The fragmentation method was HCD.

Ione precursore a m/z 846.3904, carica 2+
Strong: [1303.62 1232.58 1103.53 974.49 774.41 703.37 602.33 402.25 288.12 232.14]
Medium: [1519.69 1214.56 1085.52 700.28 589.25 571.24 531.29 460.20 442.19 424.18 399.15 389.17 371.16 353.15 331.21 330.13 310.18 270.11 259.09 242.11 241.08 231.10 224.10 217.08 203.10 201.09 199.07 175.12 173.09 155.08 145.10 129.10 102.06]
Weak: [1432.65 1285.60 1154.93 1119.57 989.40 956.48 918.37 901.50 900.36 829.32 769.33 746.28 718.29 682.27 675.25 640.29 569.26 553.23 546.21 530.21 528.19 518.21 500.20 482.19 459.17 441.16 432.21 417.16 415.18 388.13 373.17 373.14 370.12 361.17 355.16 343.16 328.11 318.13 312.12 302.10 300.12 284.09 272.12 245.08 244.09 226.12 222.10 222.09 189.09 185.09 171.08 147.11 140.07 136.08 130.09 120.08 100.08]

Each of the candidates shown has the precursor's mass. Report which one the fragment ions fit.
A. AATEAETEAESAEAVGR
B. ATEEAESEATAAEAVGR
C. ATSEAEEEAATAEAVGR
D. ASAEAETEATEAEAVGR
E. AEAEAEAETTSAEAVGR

Choice C (ATSEAEEEAATAEAVGR).

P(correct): 99%
Peaks accounted for: 102.06 immonium E; 145.10 a2; 155.08 b2-H2O; 171.08 int(TS-H2O); 173.09 b2; 175.12 y1; 189.09 int(TS); 199.07 int(SE-H2O); 201.09 int(EA); 217.08 int(SE); 231.10 int(EE-CO); 232.14 y2; 241.08 int(EE-H2O); 242.11 b3-H2O; 259.09 int(EE); 270.11 int(SEA-H2O); 272.12 int(EAA); 288.12 int(SEA); 300.12 int(TSE-H2O); 312.12 int(EAE-H2O); 318.13 int(TSE); 330.13 int(EAE); 331.21 y3; 361.17 a4; 370.12 int(EEE-H2O); 371.16 b4-H2O; 373.17 int(EAAT); 388.13 int(EEE); 389.17 b4; 402.25 y4; 417.16 int(SEAE); 432.21 a5; 442.19 b5-H2O; 459.17 int(EAEE); 460.20 b5; 531.29 y5; 571.24 b6-H2O; 589.25 b6; 602.33 y6; 700.28 b7-H2O; 703.37 y7; 718.29 b7; 774.41 y8; 829.32 b8-H2O; 900.36 b9-H2O; 918.37 b9; 956.48 y10-H2O; 974.49 y10; 989.40 b10; 1085.52 y11-H2O; 1103.53 y11; 1214.56 y12-H2O; 1232.58 y12; 1285.60 y13-H2O; 1303.62 y13; 1432.65 y14; 1519.69 y15